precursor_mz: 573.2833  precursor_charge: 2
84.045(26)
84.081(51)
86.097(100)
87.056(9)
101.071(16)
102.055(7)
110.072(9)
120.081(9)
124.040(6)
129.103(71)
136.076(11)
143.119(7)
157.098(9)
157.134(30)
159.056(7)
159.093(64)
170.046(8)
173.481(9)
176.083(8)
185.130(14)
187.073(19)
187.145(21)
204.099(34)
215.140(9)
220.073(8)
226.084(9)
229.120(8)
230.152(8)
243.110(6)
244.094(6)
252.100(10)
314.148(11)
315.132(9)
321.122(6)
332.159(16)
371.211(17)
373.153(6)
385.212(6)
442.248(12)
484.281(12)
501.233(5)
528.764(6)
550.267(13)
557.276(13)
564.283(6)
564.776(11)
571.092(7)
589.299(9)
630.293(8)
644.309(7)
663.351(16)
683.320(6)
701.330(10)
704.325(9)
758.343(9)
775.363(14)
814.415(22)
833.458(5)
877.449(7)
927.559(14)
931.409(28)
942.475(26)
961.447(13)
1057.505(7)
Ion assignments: 204.10 -> y2 +NA; 332.16 -> y3 +Q; 589.30 -> y6 +SGI; 704.33 -> y7 +D; 775.36 -> y8 +A; 961.45 -> y9 +W; 185.13 -> b2 +AL; 371.21 -> b3 +W; 442.25 -> b4 +A; 557.28 -> b5 +D; 644.31 -> b6 +S; 701.33 -> b7 +G; 814.42 -> b8 +I; 942.48 -> b9 +Q; 187.07 -> y2-NH3; 314.15 -> y3-H2O; 315.13 -> y3-NH3; 758.34 -> y8-NH3; 1057.51 -> y10-NH3; 683.32 -> b7-H2O; 157.13 -> a2; 564.28 -> prec-H2O^2+; 564.78 -> prec-NH3^2+; 243.11 -> internal QN; 373.15 -> internal WAD; 84.05 -> imm(Q-NH3); 86.10 -> imm(L/I); 87.06 -> imm(N); 101.07 -> imm(Q); 159.09 -> imm(W)
Best hit: ALWADSGIQNA
Confidence: 0.99
PTMs: none; Molecular formula: C50H76N14O17; Monoisotopic mass: 1144.5513 Da; Error: +0.7 ppm; Cleavages seen: 8 of 10; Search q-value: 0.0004; Taxon: Homo sapiens; Measured neutral mass: 1144.552 Da; Order not fixed by the main ion series: A1-L2, N10-A11

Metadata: Species of origin: Homo sapiens. Conditions of this sample: run type: fraction series; strain: SK-N-MC expressing HLA-A*02:01; material: cells; health: Ewing sarcoma; treatment: interferon gamma; dose: 100 IU/mL; time: 24 h; extract: HLA class I peptides (bb7.2 immunoprecipitation); fraction: 10. Was there a digestion step? No, the peptides were measured without protease treatment. Acquisition details: instrument Orbitrap Fusion, fragmentation HCD.